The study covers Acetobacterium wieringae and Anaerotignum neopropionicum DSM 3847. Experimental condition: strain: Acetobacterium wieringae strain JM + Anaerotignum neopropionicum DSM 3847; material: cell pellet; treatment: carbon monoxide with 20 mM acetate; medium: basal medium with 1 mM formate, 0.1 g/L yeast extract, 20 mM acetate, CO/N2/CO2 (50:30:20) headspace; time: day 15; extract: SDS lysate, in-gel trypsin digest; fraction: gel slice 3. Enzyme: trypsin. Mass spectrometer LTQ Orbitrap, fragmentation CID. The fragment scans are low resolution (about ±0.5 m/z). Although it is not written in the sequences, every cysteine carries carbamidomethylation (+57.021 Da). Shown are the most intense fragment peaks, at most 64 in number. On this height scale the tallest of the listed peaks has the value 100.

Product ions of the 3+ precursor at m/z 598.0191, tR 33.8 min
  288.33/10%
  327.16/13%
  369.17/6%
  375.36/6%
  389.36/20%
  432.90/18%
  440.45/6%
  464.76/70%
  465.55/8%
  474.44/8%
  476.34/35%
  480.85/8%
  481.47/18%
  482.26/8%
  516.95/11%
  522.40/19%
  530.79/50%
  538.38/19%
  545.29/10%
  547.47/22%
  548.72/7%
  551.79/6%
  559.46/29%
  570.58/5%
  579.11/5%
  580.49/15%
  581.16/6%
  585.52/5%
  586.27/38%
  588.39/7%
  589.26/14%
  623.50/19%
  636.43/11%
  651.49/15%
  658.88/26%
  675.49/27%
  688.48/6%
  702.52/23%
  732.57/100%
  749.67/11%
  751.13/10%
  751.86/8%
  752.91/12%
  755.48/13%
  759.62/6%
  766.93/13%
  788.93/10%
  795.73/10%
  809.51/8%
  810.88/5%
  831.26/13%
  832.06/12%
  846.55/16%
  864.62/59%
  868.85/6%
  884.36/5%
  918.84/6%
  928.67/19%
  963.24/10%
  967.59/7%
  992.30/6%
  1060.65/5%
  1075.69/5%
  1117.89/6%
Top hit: LGRPVILDPVGAGASTLR
Estimated probability: 99%
Alternatives: nothing close
Mods: none
Elemental formula: C79H138N24O23
Calculated mass: 1791.0367 Da
Error: -0.7 ppm
Explained intensity: 63%
Backbone bonds with an ion: 11 of 17
From protein: Hydroxyethylthiazole kinase (thiM, A0ABY6HG04)
Protein's organism: Acetobacterium wieringae
Precursor neutral mass: 1791.035 Da
Order taken from the database: L1-I6, A12-G13
What each peak is: y2 = 288.33, y3 = 389.36, y4 = 476.34, y5 = 547.47, y7 = 675.49, y8 = 732.57, y10 = 928.67, y10 2+ = 464.76, y12 2+ = 579.11, b6 = 636.43, b7 = 749.67, b7 2+ = 375.36, b8 = 864.62, b8 2+ = 432.90, b9 2+ = 481.47, b10 = 1060.65, b10 2+ = 530.79, b11 = 1117.89, b11 2+ = 559.46, b13 2+ = 623.50, b14 2+ = 658.88, b15 2+ = 702.52, b16 2+ = 752.91, b17 2+ = 809.51, y17-H2O 2+ = 831.26, b8-H2O = 846.55